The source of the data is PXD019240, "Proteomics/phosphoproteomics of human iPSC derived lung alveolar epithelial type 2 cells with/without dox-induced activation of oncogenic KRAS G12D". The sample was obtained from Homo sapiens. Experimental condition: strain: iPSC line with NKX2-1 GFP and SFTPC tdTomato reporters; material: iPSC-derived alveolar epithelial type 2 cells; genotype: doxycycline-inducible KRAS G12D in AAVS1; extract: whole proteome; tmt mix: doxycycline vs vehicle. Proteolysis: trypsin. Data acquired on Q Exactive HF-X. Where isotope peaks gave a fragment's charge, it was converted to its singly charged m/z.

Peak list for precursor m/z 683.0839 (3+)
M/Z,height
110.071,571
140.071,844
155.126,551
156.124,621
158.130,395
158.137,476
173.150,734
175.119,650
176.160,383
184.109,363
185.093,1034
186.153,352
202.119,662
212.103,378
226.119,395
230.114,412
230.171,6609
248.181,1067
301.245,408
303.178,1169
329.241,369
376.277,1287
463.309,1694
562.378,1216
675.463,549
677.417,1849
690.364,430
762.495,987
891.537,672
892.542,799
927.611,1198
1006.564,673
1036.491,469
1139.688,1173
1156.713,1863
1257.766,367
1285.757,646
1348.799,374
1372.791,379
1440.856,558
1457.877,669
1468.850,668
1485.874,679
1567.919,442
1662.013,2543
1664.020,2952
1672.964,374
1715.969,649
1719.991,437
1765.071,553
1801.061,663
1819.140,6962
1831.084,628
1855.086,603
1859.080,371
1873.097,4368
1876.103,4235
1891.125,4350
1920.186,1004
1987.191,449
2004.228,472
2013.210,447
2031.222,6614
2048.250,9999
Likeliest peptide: QTPK(tmt)K(tmt)DESLVSK(tmt) 0.99
PTMs: a TMT 6/10/11-plex tag on K4, a TMT 6/10/11-plex tag on K5 and a TMT 6/10/11-plex tag on K12 | Formula: C82[13C]12H162N19[15N]3O27 | Precursor error: +0.3 ppm | Explained intensity: 28% | Cleavages seen: 8 of 11 | Protein: Nucleoporin NUP35 (NUP35, Q8NFH5) | Protein positions: 307-318 | Taxon: Homo sapiens | Neutral mass: 2046.230 Da | Residues whose order the peaks leave open: Q1-T2, P3-K5
Peak assignments: 376.277: y1, 463.309: y2, 562.378: y3, 675.463: y4, 762.495: y5, 891.537: y6, 1006.564: y7, 230.114: b2, 1156.713: b6, 1285.757: b7, 1372.791: b8, 1485.874: b9, 212.103: b2-H2O, 1139.688: b6-NH3, 1468.850: b9-NH3, 1567.919: b10-NH3, 202.119: a2, 1257.766: a7, 1457.877: a9, 677.417: precursor-NH3+++, 230.171: cleaved tag